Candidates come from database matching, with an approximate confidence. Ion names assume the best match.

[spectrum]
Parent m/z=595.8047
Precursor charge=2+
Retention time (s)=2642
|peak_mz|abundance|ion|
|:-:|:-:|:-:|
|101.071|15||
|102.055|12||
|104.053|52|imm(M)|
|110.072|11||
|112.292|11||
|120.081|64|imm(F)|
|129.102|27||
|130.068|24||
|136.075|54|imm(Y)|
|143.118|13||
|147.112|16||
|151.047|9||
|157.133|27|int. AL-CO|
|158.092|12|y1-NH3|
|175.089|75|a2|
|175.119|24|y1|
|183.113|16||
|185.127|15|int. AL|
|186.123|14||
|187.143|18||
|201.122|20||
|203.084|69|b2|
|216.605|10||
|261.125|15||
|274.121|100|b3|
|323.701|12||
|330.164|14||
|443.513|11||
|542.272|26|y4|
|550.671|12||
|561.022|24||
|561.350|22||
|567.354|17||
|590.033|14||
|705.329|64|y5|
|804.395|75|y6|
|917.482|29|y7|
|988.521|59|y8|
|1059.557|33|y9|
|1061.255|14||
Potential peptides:
#1 MAALVYYGFR | 99%
Mods: none
Formula: C57H83N13O13S
Calculated monoisotopic mass: 1189.5954 Da
Precursor mass error: -0.5 ppm
Matched intensity: 68%
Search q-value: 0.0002
From protein: Long-chain fatty acid transport protein 4 (SLC27A4, Q6P1M0)
Organism: Homo sapiens
Residues whose order the peaks leave open: Y7-F9

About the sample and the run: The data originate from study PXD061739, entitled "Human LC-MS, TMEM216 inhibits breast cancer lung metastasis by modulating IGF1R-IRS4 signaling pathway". Taxonomy: Homo sapiens. The sample: strain: 293FT; material: cells; genotype: Flag-TMEM216 expression; treatment: Flag pull-down, bait TMEM216; extract: anti-Flag affinity eluate, SDS-PAGE gel band. Protease for the digest: trypsin. Instrument = Q Exactive; fragmentation = HCD.